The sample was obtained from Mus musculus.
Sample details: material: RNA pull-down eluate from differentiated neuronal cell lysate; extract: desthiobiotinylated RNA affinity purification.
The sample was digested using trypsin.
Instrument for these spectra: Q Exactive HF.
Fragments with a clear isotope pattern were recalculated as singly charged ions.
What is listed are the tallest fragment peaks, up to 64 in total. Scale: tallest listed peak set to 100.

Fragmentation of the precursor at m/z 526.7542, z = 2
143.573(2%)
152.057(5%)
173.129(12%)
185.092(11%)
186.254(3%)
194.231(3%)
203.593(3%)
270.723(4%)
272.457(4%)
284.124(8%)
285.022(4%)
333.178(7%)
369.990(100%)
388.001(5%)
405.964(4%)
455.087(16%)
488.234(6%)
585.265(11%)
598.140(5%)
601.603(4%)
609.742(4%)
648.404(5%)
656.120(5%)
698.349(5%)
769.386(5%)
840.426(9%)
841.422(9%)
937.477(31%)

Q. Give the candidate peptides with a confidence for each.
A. DPAALHDGEK [99%]

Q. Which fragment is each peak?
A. 185.092: a2, 284.124: b3, 333.178: y3, 585.265: y5, 698.349: y6, 769.386: y7, 840.426: y8, 937.477: y9

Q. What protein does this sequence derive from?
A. Calmodulin-regulated spectrin-associated protein 1 (Camsap1, A2AHC3), residues 979 to 988.

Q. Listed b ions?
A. b3.

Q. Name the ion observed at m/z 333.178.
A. You are looking at y3 at m/z 333.178, which corresponds to the last 3 residues (GEK), charge 1+.

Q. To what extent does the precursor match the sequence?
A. theoretical_mz=526.7540; error=+0.4 ppm.